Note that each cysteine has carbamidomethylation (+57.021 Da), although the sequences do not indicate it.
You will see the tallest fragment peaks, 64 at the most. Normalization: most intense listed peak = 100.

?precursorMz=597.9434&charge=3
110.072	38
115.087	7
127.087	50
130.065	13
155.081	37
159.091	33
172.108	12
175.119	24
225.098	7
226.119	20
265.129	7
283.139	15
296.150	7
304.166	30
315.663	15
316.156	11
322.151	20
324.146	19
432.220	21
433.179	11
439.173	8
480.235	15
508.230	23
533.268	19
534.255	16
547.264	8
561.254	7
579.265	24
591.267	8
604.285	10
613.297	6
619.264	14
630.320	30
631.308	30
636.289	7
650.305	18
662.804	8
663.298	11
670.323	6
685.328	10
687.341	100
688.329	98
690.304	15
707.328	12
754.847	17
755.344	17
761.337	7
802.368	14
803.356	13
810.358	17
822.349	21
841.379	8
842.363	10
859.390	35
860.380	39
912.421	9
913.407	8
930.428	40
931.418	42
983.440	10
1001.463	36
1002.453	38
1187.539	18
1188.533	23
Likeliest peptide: GPQPSHWAAGDGPTQER selected as M+1, probability 60%; GPQPSHWAAGDGPTQ[Deamidated]ER, probability 30%
Deamidation and a 13C precursor both add about 1 Da.
Protein match: Baculoviral IAP repeat-containing protein 7 (BIRC7, Q96CA5) | Protein positions: 13-29 | Organism: Homo sapiens | Precursor neutral mass: 1790.808 Da (M+1 peak)
Fragment annotation (first sequence): 175.119 (y1 +R), 432.220 (y3 +QE), 533.268 (y4 +T), 630.320 (y5 +P), 315.663 (y5^2), 687.341 (y6 +G), 802.368 (y7 +D), 859.390 (y8 +G), 930.428 (y9 +A), 1001.463 (y10 +A), 1187.539 (y11 +W), 662.804 (y12^2 +H), 754.847 (y14^2 +PS), 155.081 (b2 +GP), 283.139 (b3 +Q), 604.285 (b6 +PSH), 613.297 (y5-NH3), 841.379 (y8-H2O), 842.363 (y8-NH3), 912.421 (y9-H2O), 913.407 (y9-NH3), 810.358 (y15-NH3^2), 265.129 (b3-H2O), 127.087 (a2), 225.098 (internal SH), 226.119 (internal PQ), 296.150 (internal HW-CO), 322.151 (internal PSH), 324.146 (internal HW), 508.230 (internal PSHW), 547.264 (internal PQPSH), 579.265 (internal PSHWA), 650.305 (internal PSHWAA), 110.072 (immonium H), 159.091 (immonium W), 755.344 (y14^2 iso1), 1188.533 (y11 iso1)

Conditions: Biological source: Homo sapiens. Protease: trypsin. Acquired with HCD fragmentation.